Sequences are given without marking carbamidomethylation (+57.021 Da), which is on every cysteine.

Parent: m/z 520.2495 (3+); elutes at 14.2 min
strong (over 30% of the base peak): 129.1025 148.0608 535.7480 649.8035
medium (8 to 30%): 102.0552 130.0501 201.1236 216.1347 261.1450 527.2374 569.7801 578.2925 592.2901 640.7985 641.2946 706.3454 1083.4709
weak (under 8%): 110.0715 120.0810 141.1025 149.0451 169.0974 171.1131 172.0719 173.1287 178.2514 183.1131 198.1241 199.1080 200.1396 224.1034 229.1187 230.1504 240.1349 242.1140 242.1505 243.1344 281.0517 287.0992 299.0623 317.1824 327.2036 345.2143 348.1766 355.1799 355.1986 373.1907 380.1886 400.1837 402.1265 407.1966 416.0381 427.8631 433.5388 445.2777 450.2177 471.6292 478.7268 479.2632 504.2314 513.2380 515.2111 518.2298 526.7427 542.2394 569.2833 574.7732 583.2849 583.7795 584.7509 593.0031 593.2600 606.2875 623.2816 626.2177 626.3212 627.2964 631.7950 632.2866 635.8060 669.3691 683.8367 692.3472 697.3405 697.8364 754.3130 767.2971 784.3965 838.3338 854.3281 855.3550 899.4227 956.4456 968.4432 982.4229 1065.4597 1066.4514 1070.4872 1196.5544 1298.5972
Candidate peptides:
1. SKTKSHDDGNIDLE, confident
PTMs: none
Chemical formula: C63H103N19O27
Monoisotopic mass: 1557.7271 Da
Share of listed intensity explained: 68%
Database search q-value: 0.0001
Assigned peaks: imm. E (102.0552) | imm. H (110.0715) | y1-H2O (130.0501) | y1 (148.0608) | internal GN (172.0719) | b2-H2O (198.1241) | b2-NH3 (199.1080) | internal ID-CO (201.1236) | b2 (216.1347) | internal ID (229.1187) | internal KT (230.1504) | y2-H2O (243.1344) | y2 (261.1450) | internal DGN (287.0992) | b3 (317.1824) | internal DGNI (400.1837) | internal DDGN (402.1265) | b4 (445.2777) | b8++ (450.2177) | b9++ (478.7268) | b10-H2O++ (526.7427) | b10-NH3++ (527.2374) | b10++ (535.7480) | b11-H2O++ (583.2849) | b11-NH3++ (583.7795) | b11++ (592.2901) | b12-H2O++ (640.7985) | b12-NH3++ (641.2946) | b12++ (649.8035) | b6 (669.3691) | b13-H2O++ (697.3405) | b13-NH3++ (697.8364) | b13++ (706.3454) | b7 (784.3965) | b8 (899.4227) | b9 (956.4456) | b10 (1070.4872) | b12 (1298.5972)

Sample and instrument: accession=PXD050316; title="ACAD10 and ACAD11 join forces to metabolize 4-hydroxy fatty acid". The sample material stems from Homo sapiens. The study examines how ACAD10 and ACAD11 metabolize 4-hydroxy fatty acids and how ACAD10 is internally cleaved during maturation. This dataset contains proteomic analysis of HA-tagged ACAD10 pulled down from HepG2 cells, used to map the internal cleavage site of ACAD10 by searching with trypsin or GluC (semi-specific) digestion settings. The sample: material: cell lysate affinity pull-down; extract: anti-HA pull-down. The enzyme used for digestion was Glu-C. MS/MS on Orbitrap Fusion Lumos, fragmentation by HCD.